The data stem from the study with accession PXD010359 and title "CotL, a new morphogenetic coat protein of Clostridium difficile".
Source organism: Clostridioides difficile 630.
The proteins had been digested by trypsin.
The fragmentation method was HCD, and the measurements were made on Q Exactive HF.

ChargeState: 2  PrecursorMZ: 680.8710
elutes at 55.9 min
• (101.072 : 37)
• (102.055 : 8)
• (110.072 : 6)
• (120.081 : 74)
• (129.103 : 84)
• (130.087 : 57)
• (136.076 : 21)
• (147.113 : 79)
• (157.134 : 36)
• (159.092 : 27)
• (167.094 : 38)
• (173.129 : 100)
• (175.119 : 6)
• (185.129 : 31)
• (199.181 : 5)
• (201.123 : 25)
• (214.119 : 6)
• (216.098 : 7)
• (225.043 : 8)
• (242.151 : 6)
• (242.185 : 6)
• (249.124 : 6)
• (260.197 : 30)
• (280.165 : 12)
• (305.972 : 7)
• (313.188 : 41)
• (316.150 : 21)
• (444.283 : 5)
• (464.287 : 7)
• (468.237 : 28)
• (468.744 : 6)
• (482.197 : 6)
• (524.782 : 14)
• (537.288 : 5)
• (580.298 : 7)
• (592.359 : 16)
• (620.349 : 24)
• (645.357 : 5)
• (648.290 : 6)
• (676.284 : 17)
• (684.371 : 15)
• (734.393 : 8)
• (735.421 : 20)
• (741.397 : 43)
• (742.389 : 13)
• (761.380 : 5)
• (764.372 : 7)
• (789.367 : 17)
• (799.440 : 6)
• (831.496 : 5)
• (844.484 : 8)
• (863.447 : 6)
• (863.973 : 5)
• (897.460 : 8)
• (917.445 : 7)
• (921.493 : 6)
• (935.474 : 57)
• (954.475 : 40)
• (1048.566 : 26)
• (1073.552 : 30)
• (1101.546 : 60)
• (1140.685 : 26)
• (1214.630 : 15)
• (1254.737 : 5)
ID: ALQLH[Carbamidomethyl]GGYGFIK - 0.90
Formula: C64H97N17O16
Calculated monoisotopic mass: 1359.7299 Da
Error: -1.8 ppm
Explained intensity: 67%
Backbone bonds with an ion: 11 of 11
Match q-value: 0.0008
Protein: Acyl-CoA dehydrogenase, short-chain specific (acdB, Q188I5)
Organism: Clostridioides difficile
Observed mass: 1359.727 Da
Residues the ladder does not order: none
Assigned peaks: 101.072 -> imm(Q) | 110.072 -> imm(H) | 120.081 -> imm(F) | 129.103 -> y1-H2O | 130.087 -> y1-NH3 | 136.076 -> imm(Y) | 147.113 -> y1 | 157.134 -> a2 | 185.129 -> b2 | 242.151 -> internal LQ | 242.185 -> y2-H2O | 260.197 -> y2 | 313.188 -> b3 | 464.287 -> y4 | 468.237 -> y8++ | 468.744 -> b9-H2O++ | 524.782 -> y9++ | 580.298 -> y10-NH3++ | 592.359 -> a5 | 620.349 -> b5 | 645.357 -> y11++ | 684.371 -> y6 | 734.393 -> b7 | 741.397 -> y7 | 897.460 -> b8 | 935.474 -> y8 | 954.475 -> b9 | 1048.566 -> y9 | 1073.552 -> a10 | 1101.546 -> b10 | 1214.630 -> b11